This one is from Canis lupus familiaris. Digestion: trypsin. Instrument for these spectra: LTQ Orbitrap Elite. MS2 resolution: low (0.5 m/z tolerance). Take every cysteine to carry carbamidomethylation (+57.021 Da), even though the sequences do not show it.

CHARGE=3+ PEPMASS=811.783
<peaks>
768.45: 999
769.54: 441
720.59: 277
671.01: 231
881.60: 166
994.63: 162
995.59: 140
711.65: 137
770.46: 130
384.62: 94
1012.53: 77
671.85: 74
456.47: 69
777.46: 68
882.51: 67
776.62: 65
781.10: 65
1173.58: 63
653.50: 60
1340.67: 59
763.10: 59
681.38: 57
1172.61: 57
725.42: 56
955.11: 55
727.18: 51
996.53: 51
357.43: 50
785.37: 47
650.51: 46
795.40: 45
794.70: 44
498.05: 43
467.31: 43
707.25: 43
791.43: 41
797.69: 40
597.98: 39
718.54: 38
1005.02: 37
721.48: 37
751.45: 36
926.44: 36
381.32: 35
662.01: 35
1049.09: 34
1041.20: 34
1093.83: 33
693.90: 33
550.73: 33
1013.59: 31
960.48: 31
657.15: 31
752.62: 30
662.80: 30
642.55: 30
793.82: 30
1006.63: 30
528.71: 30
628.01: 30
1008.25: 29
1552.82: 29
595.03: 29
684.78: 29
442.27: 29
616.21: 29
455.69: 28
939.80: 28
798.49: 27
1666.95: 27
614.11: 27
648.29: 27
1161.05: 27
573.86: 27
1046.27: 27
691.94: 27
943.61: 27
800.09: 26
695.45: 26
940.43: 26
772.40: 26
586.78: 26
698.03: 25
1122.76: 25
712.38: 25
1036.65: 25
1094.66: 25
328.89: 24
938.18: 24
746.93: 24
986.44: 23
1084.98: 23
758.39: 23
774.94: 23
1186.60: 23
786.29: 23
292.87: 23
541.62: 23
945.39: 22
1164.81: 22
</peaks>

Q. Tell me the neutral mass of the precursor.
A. The expression (m/z − 1.00728) × 3 evaluates to 2432.327 Da.

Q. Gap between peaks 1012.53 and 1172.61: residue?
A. Measured gap 160.08 versus residue mass 160.03: a match to cysteine (C) with carbamidomethylation.

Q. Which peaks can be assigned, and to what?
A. y7+ at 768.45, y7++ at 384.62, y8+ +I at 881.60, y9+ +L at 994.63, y10+ +V at 1093.83, y11+ +A at 1164.81, b7+ at 725.42, b10+ +DGD at 1012.53, b11+ +C at 1172.61, b13+ +PA at 1340.67, b13++ at 671.01, b14++ +V at 720.59, b15+ +L at 1552.82, y13++ or b14-H2O++ at 711.65, y7+ 13C at 769.54, y8+ 13C at 882.51, b10+ 13C at 1013.59

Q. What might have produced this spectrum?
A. GVAEVLRDGDCPAVLIPSKPLAR
Match confidence: near certain, 99%